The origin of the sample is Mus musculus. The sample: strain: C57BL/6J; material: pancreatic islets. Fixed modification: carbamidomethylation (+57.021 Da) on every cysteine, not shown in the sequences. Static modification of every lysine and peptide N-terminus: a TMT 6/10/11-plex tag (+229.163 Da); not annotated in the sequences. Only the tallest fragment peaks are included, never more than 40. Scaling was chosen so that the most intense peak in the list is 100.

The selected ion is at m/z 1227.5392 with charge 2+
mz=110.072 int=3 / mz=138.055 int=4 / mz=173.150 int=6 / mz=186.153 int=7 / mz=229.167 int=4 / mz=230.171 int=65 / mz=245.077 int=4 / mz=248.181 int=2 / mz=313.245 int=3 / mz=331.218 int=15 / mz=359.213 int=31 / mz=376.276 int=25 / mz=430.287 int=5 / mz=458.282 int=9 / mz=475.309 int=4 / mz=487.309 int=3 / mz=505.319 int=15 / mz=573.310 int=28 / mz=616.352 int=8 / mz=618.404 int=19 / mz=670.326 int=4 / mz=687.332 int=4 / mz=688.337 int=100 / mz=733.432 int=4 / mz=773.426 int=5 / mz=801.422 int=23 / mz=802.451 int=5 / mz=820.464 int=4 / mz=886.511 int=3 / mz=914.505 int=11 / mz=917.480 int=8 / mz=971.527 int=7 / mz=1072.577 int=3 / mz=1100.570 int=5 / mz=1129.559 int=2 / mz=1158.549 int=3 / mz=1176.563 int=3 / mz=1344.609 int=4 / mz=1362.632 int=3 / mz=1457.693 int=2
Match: EVDDILGEGS(ph)DDS(ph)DIEK
Chance of being right: 99%
Chemical formula: C90[13C]8H160N20[15N]2O46P2
Precursor error: +4.0 ppm
Cleavages seen: 12 of 16
Protein: RNA polymerase II subunit A C-terminal domain phosphatase (Ctdp1, Q7TSG2)
Residues: 851-867
Species: Mus musculus
Precursor neutral mass: 2453.064 Da
Peak identities: cleaved tag (230.171) | a1 (331.218) | b1 (359.213) | y1 (376.276) | a2 (430.287) | b2 (458.282) | y2-H2O (487.309) | y2 (505.319) | b3 (573.310) | y3 (618.404) | b4-H2O (670.326) | b4 (688.337) | y4 (733.432) | a5 (773.426) | b5 (801.422) | y5-H3PO4 (802.451) | a6 (886.511) | b6 (914.505) | y6-H3PO4 (917.480) | b7 (971.527) | a8 (1072.577) | b8 (1100.570)